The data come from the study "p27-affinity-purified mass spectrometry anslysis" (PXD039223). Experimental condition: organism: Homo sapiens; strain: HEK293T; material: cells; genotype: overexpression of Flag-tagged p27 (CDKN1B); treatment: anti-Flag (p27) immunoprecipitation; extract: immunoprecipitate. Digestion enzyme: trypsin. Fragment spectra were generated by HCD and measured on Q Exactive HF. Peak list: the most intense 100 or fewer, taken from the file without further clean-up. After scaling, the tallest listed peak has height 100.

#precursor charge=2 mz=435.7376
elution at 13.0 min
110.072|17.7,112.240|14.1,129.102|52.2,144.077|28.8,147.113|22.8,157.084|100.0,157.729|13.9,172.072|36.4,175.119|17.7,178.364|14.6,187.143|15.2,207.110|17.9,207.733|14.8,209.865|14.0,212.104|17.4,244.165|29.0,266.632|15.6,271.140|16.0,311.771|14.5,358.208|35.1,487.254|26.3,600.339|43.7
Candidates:
1. NGVIEGGPK | 99%
PTMs: none
Molecular formula: C37H63N11O13
Calculated mass: 869.4607 Da
Share of listed intensity explained: 53%
Backbone bonds with an ion: 6 of 8
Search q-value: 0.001
Residues whose order the peaks leave open: N1-G2
Fragment matches: 147.11 (y1), 244.17 (y2), 358.21 (y4), 487.25 (y5), 600.34 (y6), 172.07 (b2), 271.14 (b3), 129.10 (y1-H2O), 144.08 (a2), 212.10 (int. GGP)